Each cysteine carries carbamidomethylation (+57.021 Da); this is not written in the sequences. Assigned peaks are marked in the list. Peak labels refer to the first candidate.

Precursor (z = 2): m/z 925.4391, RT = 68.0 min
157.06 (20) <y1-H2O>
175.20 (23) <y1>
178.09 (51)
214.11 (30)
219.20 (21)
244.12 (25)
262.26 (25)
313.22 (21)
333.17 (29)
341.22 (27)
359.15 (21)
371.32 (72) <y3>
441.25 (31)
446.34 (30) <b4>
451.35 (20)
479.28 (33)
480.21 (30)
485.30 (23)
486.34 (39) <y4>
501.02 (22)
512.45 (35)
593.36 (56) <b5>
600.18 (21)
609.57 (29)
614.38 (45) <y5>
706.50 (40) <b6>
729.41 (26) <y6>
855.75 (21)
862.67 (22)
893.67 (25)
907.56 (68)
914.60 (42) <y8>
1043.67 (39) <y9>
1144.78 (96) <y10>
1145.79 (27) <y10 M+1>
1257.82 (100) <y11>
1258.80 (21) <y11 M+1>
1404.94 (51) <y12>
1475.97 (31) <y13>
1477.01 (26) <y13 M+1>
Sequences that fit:
1. LNM[Oxidation]AFLTENADQDPVR - very high, 99%
Modifications: oxidation on M3
Precursor error: -2.1 ppm
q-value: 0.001
Source protein: peptidoglycan glycosyltransferase (DR_0479, Q9RX36)
Species: Deinococcus radiodurans
Observed mass: 1848.864 Da
Order not fixed by the main ion series: L1-M3, N9-A10, P14-V15

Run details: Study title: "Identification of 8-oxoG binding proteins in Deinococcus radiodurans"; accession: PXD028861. Organism: Deinococcus radiodurans R1 = ATCC 13939 = DSM 20539. The sample: strain: R1 (ATCC 13939); material: whole-cell lysate; genotype: wild type; treatment: 8-oxoG-modified RNA bait; medium: TGY; time: harvested at OD600 0.8; extract: RNA affinity pull-down eluate. Digestion protease: trypsin. The spectra were recorded with HCD fragmentation. Fragment masses are of low resolution, good to about 0.5 m/z.